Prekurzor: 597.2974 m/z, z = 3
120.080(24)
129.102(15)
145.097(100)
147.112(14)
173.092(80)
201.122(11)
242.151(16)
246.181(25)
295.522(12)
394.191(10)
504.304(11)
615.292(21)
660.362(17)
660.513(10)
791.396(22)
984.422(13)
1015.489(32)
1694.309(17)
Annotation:
a2	145.097
b2	173.092
y9	1015.489
y2	246.181
F immonium	120.080
y7	791.396
y11++	615.292
y6	660.362
int. AGL	242.151
y1-H2O	129.102
y1	147.112
Best candidate: TAAGLFDVSHMGEVEVK, fairly confident
Modified residues: none
Formula: C78H124N20O26S
Theoretical neutral mass: 1788.8716 Da
Precursor error: -0.7 ppm
Bond coverage: 7 of 16
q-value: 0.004
Precursor neutral mass: 1788.870 Da
Stretches of unproven order: T1-A2, A3-F6, D7-V8, S9-H10, G12-E15

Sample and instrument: Proteins were proteolysed with trypsin. Instrument and fragmentation method: Q Exactive HF, HCD.